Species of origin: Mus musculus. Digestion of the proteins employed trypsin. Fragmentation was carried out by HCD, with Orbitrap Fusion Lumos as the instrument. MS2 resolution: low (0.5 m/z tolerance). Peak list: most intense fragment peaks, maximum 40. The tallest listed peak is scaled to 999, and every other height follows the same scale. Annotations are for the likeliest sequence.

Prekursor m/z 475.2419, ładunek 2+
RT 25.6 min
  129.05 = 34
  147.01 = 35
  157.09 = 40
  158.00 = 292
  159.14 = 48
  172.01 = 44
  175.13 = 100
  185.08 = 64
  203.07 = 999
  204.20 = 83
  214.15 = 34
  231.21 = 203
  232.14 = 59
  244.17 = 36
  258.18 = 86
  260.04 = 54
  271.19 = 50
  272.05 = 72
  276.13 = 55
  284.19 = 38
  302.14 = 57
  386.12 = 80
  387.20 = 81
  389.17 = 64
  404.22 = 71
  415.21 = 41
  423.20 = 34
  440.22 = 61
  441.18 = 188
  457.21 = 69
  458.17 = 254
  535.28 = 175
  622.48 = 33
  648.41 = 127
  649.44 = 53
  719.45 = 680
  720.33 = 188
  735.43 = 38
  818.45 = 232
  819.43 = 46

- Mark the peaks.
  y1-H2O 129.05, y1 147.01, a2 203.07, b2-NH3 214.15, b2 231.21, y2-H2O 258.18, y2 276.13, b3-H2O 284.19, b3 302.14, y3-H2O 386.12, y3-NH3 387.20, y3 404.22, b4 415.21, y4 535.28, y5 648.41, y5 iso1 649.44, y6 719.45, y6 iso1 720.33, y7 818.45, y7 iso1 819.43

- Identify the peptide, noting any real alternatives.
  1. MVALMQEK: 0.90
2. MALVSADSR: 0.05

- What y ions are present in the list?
  y1, y2, y3, y4, y5, y6 and y7.

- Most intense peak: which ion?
  The peak at m/z 203.07 comes from a2, that is, the first 2 residues (MV), charge 1+, minus CO.

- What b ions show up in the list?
  b2, b3 and b4.

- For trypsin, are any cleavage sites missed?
  No, none.